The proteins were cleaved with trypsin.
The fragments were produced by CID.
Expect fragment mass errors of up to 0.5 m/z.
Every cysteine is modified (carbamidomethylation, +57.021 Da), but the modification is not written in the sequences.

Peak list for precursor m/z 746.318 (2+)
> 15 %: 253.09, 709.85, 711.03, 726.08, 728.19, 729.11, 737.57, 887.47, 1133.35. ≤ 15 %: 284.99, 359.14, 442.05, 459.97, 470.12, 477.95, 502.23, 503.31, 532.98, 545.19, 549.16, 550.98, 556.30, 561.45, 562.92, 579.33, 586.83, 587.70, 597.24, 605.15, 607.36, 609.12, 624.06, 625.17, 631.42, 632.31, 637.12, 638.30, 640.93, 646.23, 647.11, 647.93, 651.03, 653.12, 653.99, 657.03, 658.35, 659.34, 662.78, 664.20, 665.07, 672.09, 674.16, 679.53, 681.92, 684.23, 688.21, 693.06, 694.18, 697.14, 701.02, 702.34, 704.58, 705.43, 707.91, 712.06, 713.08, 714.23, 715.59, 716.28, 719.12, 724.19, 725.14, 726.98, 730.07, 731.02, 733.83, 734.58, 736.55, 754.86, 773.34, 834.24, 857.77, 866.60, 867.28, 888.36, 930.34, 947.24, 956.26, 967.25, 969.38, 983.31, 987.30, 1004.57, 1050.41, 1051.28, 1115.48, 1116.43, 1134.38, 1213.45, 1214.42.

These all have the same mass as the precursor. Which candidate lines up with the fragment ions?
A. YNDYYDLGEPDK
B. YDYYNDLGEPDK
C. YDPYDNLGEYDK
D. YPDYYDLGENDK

Candidate B, YDYYNDLGEPDK.

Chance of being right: 99%
Fragment matches: {"y3": 359.14, "b3": 442.05, "y5": 545.19, "b4": 605.15, "y10²⁺": 607.36, "y6": 658.35, "b5": 719.12, "parent-H2O²⁺": 737.57, "y7": 773.34, "b6": 834.24, "y8": 887.47, "y8 isotope": 888.36, "b7-NH3": 930.34, "b7": 947.24, "b8-NH3": 987.30, "y9": 1050.41, "y9 isotope": 1051.28, "b9-H2O": 1115.48, "b9-NH3": 1116.43, "b9": 1133.35, "b9 isotope": 1134.38, "y10": 1213.45, "y10 isotope": 1214.42}